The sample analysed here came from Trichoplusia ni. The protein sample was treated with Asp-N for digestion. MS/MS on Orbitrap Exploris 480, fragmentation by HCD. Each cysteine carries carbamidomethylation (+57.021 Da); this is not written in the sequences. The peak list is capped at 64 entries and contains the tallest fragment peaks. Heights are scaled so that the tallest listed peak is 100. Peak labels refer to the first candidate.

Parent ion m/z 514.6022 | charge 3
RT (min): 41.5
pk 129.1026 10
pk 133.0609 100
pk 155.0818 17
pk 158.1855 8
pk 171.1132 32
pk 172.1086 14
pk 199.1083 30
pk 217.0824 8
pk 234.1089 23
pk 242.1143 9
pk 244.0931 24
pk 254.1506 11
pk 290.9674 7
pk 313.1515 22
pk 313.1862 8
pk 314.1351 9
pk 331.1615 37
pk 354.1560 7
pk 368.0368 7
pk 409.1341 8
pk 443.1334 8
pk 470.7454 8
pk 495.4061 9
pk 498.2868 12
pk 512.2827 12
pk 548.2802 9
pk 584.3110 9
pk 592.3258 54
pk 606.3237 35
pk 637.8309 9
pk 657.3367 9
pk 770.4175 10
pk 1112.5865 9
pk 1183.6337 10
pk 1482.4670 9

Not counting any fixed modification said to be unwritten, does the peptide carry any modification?
No.

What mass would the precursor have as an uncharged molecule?
The calculation (m/z − 1.00728) × 3 returns 1540.785 Da.

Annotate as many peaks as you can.
133.0609 (y1 +N); 234.1089 (y2 +T); 331.1615 (y3 +P); 584.3110 (y6 +PGV); 657.3367 (b5); 770.4175 (b6 +L); 606.3237 (b11++); 313.1515 (y3-H2O); 314.1351 (y3-NH3); 470.7454 (b8-H2O++); 548.2802 (b10-NH3++); 217.0824 (a2); 155.0818 (internal-PG); 171.1132 (internal-PT-CO); 199.1083 (internal-PT); 242.1143 (internal-SPG); 254.1506 (internal-PGV)

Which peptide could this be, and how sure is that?
DERQKLTSPGVPTN
Confidence: firm

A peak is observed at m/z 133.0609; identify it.
Peak at m/z 133.0609, assigned y1: the last residue (N), charge 1+.